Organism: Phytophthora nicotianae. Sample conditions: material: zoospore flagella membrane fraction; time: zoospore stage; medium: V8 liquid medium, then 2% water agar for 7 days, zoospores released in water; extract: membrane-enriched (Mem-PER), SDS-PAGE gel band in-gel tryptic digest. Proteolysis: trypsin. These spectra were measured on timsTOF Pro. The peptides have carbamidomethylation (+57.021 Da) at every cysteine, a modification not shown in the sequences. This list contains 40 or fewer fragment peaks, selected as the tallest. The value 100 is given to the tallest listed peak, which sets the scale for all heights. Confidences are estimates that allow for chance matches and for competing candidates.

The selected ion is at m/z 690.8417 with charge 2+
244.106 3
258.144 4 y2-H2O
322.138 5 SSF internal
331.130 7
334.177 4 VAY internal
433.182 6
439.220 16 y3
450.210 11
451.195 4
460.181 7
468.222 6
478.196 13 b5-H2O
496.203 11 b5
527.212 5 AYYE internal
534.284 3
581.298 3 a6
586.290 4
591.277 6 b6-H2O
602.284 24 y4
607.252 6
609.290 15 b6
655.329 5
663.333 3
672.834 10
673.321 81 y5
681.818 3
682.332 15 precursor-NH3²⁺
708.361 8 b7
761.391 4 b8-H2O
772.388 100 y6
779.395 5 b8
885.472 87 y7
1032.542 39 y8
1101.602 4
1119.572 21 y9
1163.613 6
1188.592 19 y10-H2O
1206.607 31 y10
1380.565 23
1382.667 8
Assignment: SSSSFIVAYYEK, probability 0.99
Mods: none; Formula: C64H93N13O21; Calculated mass: 1379.6609 Da; Mass error: +5.8 ppm; Share of listed intensity explained: 81%; Bond coverage: 8 of 11; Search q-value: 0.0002; Observed mass: 1379.669 Da; Residues whose order the peaks leave open: Y10-K12